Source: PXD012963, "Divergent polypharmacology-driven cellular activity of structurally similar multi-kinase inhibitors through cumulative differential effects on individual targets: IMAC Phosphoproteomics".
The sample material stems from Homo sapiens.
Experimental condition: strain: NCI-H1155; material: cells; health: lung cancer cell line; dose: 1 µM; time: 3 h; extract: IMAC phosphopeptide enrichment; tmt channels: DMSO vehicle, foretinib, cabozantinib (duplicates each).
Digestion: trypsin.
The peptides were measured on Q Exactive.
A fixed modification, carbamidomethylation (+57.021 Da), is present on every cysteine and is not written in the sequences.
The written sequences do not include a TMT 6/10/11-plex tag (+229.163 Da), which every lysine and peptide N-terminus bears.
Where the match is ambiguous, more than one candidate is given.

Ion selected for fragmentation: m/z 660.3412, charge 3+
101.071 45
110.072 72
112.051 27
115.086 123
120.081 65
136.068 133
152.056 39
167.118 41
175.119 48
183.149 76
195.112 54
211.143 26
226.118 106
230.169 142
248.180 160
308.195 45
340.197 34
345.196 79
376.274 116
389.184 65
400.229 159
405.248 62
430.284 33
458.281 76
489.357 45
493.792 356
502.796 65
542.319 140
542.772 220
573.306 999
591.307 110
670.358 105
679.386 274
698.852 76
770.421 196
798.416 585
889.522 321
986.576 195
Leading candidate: DLDPQPPPLPLS(+79.97)PQR
Match confidence: confident
Could also be: n/a
Mass error: -5.6 ppm
Matched intensity: 83%
Bonds covered: 9 of 14
Stretches of unproven order: P7-L9, P10-S12, P13-Q14
Ions assigned:
- y1, 175.119
- y3, 400.229
- y6^2+, 389.184
- y9^2+, 542.772
- y10^2+, 591.307
- b1, 345.196
- b2, 458.281
- b3, 573.306
- b4, 670.358
- b5, 798.416
- y6-H3PO4, 679.386
- y6-H3PO4^2+, 340.197
- y8-H3PO4, 889.522
- y9-H3PO4, 986.576
- y9-H3PO4^2+, 493.792
- y10-H3PO4^2+, 542.319
- a2, 430.284
- a5, 770.421
- internal PP-CO, 167.118
- internal PL-CO, 183.149
- internal PP, 195.112
- internal PL, 211.143
- internal PQ, 226.118
- internal PPL, 308.195
- internal PPPL, 405.248
- imm Q, 101.071
- intact tag, 230.169